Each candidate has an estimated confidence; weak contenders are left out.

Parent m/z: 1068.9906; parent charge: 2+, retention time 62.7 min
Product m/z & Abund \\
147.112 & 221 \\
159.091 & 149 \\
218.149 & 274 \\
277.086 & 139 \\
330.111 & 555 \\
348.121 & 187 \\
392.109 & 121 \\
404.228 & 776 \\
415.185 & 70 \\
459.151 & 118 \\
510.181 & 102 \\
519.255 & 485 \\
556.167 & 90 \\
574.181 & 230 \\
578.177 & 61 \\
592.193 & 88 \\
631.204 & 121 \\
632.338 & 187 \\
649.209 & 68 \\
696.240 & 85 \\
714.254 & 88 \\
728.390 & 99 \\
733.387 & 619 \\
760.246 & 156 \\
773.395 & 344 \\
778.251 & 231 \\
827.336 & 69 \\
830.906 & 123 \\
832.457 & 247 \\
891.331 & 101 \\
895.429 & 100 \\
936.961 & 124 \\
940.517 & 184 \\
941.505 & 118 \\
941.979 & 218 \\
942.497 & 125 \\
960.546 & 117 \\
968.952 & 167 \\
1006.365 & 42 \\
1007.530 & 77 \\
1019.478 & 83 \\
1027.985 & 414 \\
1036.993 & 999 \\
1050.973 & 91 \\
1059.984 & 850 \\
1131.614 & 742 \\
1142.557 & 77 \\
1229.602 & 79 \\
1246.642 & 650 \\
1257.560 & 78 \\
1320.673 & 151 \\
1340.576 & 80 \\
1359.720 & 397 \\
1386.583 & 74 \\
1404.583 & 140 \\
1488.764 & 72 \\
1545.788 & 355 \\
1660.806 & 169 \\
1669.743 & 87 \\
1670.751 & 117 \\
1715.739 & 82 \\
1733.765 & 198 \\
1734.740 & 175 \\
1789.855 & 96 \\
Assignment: EAM[Oxidation]EDGEIDGNKVTLDWAK
Confidence in the match: 99%
Mods: oxidation on M3; Calculated mass: 2135.9681 Da; Precursor error: -0.7 ppm; Intensity explained: 82%; Taxon: Homo sapiens; Residues whose order the peaks leave open: E1-A2, G10-N11
Identified fragments:
* 1036.993 = precursor-CH4SO^2
* 1059.984 = precursor-H2O^2
* 404.228 = y3
* 1131.614 = y10
* 1246.642 = y11
* 733.387 = y6
* 330.111 = b3-H2O
* 519.255 = y4
* 1359.720 = y12
* 1545.788 = y14
* 773.395 = y14^2
* 218.149 = y2
* 832.457 = y7
* 778.251 = b7
* 574.181 = b5-H2O
* 147.112 = y1
* 1733.765 = b16
* 348.121 = b3
* 632.338 = y5
* 1660.806 = y15
* 968.952 = y17^2
* 760.246 = b7-H2O
* 159.091 = imm. W
* 1404.583 = b13
* 277.086 = internal M[Oxidation]E
* 830.906 = y15^2
* 631.204 = b6-H2O
* 392.109 = internal M[Oxidation]ED
* 459.151 = b4-H2O
* 1670.751 = b16-CH4SO M+1
* 960.546 = y8
* 891.331 = b8
* 895.429 = y16^2
* 1789.855 = y16
* 592.193 = b5
* 714.254 = b7-CH4SO
* 1669.743 = b16-CH4SO
* 1715.739 = b16-H2O
* 1229.602 = y11-NH3
* 1386.583 = b13-H2O
* 1488.764 = y13
* 827.336 = b8-CH4SO
* 649.209 = b6
* 1006.365 = b9

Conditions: The sample is from Homo sapiens. Experimental condition: method: label-free. The digesting enzyme was trypsin. MS2 fragmentation method: HCD.